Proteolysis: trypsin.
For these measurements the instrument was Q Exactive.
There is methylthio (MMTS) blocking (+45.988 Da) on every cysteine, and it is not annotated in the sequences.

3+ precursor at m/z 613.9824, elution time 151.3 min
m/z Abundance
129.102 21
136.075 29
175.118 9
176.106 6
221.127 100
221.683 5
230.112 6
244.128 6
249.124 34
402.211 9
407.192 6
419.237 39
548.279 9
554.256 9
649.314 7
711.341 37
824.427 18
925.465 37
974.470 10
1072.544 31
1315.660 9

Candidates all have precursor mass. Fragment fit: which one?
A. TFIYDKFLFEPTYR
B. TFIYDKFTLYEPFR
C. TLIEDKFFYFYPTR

B
In terms of matched b and y ions, the counts are 5 for A, 9 for B and 1 for C.

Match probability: 99%
Peak annotations:
mz,ion
136.08,immonium Y
175.12,y1
221.13,a2
244.13,int(DK)
249.12,b2
402.21,y3-17
407.19,int(YDK)
419.24,y3
548.28,y4
554.26,int(YDKF)
711.34,y5
824.43,y6
925.47,y7
1072.54,y8
1315.66,y10